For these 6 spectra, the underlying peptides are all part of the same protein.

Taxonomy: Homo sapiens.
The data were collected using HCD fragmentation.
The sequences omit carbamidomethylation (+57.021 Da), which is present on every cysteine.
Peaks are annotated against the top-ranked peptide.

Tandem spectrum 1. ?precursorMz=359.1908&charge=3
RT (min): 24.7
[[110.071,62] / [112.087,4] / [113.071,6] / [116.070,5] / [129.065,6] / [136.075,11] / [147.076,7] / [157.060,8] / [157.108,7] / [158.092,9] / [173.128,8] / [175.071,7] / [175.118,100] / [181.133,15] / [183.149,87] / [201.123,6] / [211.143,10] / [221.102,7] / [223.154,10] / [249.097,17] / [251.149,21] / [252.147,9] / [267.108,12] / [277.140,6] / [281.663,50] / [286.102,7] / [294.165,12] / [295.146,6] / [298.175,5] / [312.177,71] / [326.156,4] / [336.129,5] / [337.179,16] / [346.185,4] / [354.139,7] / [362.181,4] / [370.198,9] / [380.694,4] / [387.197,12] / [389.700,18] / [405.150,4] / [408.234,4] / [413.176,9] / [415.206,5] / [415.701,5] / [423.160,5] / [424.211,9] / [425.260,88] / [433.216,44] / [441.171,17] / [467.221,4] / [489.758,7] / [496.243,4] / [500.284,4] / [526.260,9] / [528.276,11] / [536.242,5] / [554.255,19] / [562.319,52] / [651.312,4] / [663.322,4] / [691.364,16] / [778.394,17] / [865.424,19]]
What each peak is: 175.118 -> y1, 425.260 -> y3, 183.149 -> a2, 312.177 -> y2, 110.071 -> H immonium, 562.319 -> y4, 281.663 -> y4++, 433.216 -> y7++, 251.149 -> int HL, 865.424 -> y7, 389.700 -> y6++, 778.394 -> y6, 441.171 -> int SSEH, 249.097 -> int EH-H2O, 337.179 -> y5-H2O++, 691.364 -> y5, 267.108 -> int EH, 294.165 -> y2-H2O, 211.143 -> b2, 223.154 -> int HL-CO, 158.092 -> y1-NH3, 424.211 -> y7-H2O++, 173.128 -> int IS-CO, 157.060 -> int SS-H2O, 354.139 -> int SEH, 147.076 -> int SS-CO, 157.108 -> y1-H2O, 175.071 -> int SS, 489.758 -> y8++, 201.123 -> int IS, 298.175 -> b3, 336.129 -> int SEH-H2O, 496.243 -> b5-H2O, 346.185 -> y5++, 380.694 -> y6-H2O++, 467.221 -> int SEHL, 112.087 -> R-NH3 immonium, 651.312 -> b6, 326.156 -> b6++, 408.234 -> y3-NH3
Top hit: PISSEHLHR
Confidence: 0.99

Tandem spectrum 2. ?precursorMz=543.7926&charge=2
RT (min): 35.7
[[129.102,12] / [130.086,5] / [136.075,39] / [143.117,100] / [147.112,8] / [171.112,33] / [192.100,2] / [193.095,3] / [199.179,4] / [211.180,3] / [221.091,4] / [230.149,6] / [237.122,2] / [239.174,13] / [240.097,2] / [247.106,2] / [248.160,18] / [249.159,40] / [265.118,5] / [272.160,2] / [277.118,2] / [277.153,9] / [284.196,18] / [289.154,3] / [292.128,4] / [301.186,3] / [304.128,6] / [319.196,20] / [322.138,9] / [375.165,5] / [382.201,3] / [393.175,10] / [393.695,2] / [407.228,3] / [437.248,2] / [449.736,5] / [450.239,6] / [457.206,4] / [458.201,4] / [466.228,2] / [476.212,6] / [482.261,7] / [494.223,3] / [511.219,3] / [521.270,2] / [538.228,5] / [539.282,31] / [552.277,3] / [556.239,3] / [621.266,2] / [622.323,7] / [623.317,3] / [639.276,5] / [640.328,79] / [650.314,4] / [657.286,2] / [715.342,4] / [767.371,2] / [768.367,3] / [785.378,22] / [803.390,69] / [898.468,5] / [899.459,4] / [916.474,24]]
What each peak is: 143.117 -> a2, 640.328 -> y6, 803.390 -> y7, 249.159 -> int IY-CO, 136.075 -> Y immonium, 171.112 -> b2, 539.282 -> y5, 916.474 -> y8, 785.378 -> y7-H2O, 319.196 -> y3, 284.196 -> b3, 248.160 -> y2, 129.102 -> y1-H2O, 393.175 -> int TGYA, 277.153 -> int IY, 322.138 -> int YTG, 147.112 -> y1, 482.261 -> y4, 622.323 -> y6-H2O, 304.128 -> int YTG-H2O, 230.149 -> y2-H2O, 450.239 -> y8-H2O++ iso1, 449.736 -> y8-H2O++, 265.118 -> int YT, 130.086 -> y1-NH3, 898.468 -> y8-H2O, 221.091 -> int GY, 292.128 -> int GYA, 301.186 -> y3-H2O, 193.095 -> int GY-CO, 247.106 -> int YT-H2O, 521.270 -> y5-H2O, 237.122 -> int YT-CO
Top hit: GIIYTGYATK
Confidence: 0.99

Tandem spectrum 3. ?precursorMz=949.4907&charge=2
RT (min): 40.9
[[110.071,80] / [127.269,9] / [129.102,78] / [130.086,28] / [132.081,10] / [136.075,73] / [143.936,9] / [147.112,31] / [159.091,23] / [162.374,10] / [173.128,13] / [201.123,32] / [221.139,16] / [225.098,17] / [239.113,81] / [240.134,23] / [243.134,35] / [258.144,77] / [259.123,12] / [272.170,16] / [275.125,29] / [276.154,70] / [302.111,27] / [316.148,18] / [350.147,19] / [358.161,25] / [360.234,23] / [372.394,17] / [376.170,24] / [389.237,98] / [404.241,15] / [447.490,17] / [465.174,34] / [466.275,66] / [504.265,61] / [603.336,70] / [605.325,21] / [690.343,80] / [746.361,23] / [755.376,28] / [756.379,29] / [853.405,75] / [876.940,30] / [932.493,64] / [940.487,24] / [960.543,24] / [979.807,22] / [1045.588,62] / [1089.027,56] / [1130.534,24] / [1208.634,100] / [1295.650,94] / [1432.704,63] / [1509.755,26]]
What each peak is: 1208.634 -> b10, 389.237 -> y3, 1295.650 -> y10, 239.113 -> int TH, 110.071 -> H immonium, 690.343 -> y5, 129.102 -> y1-H2O, 258.144 -> y2-H2O, 853.405 -> y6, 136.075 -> Y immonium, 603.336 -> b5, 276.154 -> y2, 466.275 -> b4, 932.493 -> b8, 1432.704 -> y11, 504.265 -> y4, 243.134 -> int IE, 465.174 -> int YWD, 201.123 -> int VT, 147.112 -> y1, 876.940 -> y14-NH3++, 275.125 -> int HH, 755.376 -> b12++, 130.086 -> y1-NH3, 302.111 -> int WD, 1509.755 -> b12, 358.161 -> int DLE, 940.487 -> parent-H2O++, 376.170 -> int THH, 159.091 -> W immonium, 746.361 -> b12-H2O++, 350.147 -> int YW, 225.098 -> int HS, 173.128 -> int VT-CO
Top hit: KVTHHSIELYWDLEK
Confidence: 0.99

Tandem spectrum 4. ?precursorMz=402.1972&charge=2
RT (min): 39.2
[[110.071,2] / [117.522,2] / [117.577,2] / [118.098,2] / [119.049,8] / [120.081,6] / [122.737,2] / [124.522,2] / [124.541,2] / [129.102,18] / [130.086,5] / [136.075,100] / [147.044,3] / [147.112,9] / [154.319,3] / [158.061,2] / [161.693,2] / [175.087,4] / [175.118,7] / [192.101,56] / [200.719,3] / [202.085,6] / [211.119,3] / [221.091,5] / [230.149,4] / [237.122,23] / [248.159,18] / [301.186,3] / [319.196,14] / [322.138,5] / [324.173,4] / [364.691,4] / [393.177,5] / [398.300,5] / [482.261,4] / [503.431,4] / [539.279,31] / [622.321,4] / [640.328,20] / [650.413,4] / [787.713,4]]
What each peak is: 136.075 -> Y immonium, 539.279 -> y5, 237.122 -> a2, 640.328 -> y6, 248.159 -> y2, 129.102 -> y1-H2O, 319.196 -> y3, 147.112 -> y1, 393.177 -> int TGYA, 130.086 -> y1-NH3, 221.091 -> int GY, 322.138 -> b3, 622.321 -> y6-H2O, 230.149 -> y2-H2O, 482.261 -> y4, 301.186 -> y3-H2O
Top hit: YTGYATK
Confidence: 0.99

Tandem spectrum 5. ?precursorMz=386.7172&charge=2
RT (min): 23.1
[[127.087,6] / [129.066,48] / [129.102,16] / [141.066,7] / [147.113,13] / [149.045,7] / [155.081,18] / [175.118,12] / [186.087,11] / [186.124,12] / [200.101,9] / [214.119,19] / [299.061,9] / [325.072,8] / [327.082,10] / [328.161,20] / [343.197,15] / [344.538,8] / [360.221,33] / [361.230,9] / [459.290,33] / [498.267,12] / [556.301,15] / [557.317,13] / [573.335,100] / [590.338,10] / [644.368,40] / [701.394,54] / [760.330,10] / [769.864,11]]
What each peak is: 573.335 -> y5, 701.394 -> y7, 129.066 -> b2, 644.368 -> y6, 459.290 -> y4, 360.221 -> y3, 328.161 -> int NVN, 214.119 -> int NV, 129.102 -> y1-H2O, 556.301 -> y5-NH3, 343.197 -> y3-NH3, 147.113 -> y1, 186.124 -> int NV-CO, 186.087 -> int AN, 200.101 -> b3
Top hit: AGANVNVK
Confidence: 0.99

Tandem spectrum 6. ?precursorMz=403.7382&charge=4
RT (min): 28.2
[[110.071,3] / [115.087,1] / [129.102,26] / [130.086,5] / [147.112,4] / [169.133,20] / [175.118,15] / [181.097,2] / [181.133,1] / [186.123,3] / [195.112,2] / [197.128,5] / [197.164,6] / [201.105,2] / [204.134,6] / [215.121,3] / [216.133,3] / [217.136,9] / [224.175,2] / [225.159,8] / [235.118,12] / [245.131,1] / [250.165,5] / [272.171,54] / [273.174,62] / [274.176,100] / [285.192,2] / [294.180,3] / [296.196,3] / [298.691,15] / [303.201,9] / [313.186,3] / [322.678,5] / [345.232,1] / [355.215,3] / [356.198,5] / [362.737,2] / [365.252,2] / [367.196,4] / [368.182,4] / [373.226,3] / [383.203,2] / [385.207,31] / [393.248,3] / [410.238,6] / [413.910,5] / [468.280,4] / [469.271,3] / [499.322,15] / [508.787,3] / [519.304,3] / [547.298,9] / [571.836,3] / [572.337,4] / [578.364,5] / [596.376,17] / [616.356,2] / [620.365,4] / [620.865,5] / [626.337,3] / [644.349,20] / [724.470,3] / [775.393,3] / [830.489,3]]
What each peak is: 129.102 -> y1-H2O, 644.349 -> int PPSKPH, 596.376 -> y6, 298.691 -> y6++, 499.322 -> y5, 303.201 -> y3, 547.298 -> int PSKPH, 225.159 -> b2-NH3, 204.134 -> y2, 410.238 -> int PPSK, 413.910 -> y12+++, 356.198 -> b3-NH3, 130.086 -> y1-NH3, 250.165 -> y5++, 620.865 -> y12++ iso1, 147.112 -> y1, 620.365 -> y12++, 572.337 -> y11++ iso1, 186.123 -> y2-H2O, 355.215 -> b3-H2O, 110.071 -> H immonium, 393.248 -> int PPVV, 830.489 -> y8, 294.180 -> int PPV, 508.787 -> b9++, 571.836 -> y11++, 313.186 -> int PSK, 373.226 -> b3, 296.196 -> int PVV, 285.192 -> y3-H2O, 224.175 -> b2-H2O, 345.232 -> a3
Top hit: KIMPPSKPHPPVVGK
Confidence: 0.99

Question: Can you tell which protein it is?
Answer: Fibronectin type 3 and ankyrin repeat domains protein 1 (FANK1, Q8TC84).

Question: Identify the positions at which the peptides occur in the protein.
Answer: KIMPPSKPHPPVVGK (5-19), KVTHHSIELYWDLEK (19-33), GIIYTGYATK (60-69), YTGYATK (63-69), PISSEHLHR (108-116), AGANVNVK (267-274).

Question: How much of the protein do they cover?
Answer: A total of 56 of 345 residues (16%).